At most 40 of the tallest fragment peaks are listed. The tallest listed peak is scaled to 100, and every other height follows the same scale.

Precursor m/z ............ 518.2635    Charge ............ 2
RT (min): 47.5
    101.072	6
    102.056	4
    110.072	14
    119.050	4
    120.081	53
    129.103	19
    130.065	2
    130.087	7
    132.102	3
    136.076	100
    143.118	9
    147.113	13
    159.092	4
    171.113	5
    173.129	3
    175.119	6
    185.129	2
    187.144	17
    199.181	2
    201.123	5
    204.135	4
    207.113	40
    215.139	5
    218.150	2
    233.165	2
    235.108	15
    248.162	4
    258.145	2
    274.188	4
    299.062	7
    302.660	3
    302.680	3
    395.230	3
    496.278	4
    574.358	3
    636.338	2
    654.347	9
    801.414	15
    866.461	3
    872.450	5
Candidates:
1) YAFGTTFTK | 0.99
Formula: C50H70N10O14
Monoisotopic mass: 1034.5073 Da
Matched intensity: 70%
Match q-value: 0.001
Explained peaks: 147.113 = y1, 248.162 = y2, 395.230 = y3, 496.278 = y4, 654.347 = y6, 801.414 = y7, 872.450 = y8, 235.108 = b2, 129.103 = y1-H2O, 130.087 = y1-NH3, 636.338 = y6-H2O, 207.113 = a2, 120.081 = imm. F, 136.076 = imm. Y

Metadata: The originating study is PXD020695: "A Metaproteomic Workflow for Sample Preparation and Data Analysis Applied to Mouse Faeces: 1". The sample: organism: mouse gut metagenome; material: faeces. The digest was prepared with trypsin. Data were collected with HCD fragmentation on Q Exactive HF.